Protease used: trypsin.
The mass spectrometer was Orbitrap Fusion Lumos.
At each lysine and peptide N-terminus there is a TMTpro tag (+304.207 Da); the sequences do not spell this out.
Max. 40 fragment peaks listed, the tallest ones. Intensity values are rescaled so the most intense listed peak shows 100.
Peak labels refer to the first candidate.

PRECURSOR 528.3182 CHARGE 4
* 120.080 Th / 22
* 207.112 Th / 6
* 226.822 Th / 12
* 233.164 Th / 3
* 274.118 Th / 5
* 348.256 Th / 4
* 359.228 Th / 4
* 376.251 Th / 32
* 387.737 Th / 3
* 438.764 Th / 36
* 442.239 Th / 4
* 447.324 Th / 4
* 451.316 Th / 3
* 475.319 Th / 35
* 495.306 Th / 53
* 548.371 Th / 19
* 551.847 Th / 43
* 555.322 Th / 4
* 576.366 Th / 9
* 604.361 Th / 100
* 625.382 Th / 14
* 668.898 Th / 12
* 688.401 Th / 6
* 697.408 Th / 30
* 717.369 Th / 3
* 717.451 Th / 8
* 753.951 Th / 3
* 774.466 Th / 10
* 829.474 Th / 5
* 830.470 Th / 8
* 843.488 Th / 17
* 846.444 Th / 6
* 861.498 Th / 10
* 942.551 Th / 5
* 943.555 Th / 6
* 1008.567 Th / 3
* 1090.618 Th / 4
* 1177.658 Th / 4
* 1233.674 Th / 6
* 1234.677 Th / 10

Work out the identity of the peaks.
ion	m/z
y1 +K	451.316
y2 +P	548.371
y5^2 +GRD	438.764
y6^2 +L	495.306
y7^2 +L	551.847
y8^2 +F	625.382
y9^2 +S	668.898
y10^2 +G	697.408
y11^2 +I	753.951
b1 +A	376.251
b2 +V	475.319
b3 +E	604.361
b4 +I	717.451
b5 +G	774.466
b6 +S	861.498
b7 +F	1008.567
b13^2	830.470
y10-H2O^2	688.401
b6-H2O	843.488
a1	348.256
a2	447.324
a3	576.366
LGRD internal	442.239
immonium F	120.080

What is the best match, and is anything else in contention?
AVEIGSFLLGRDPK [secure]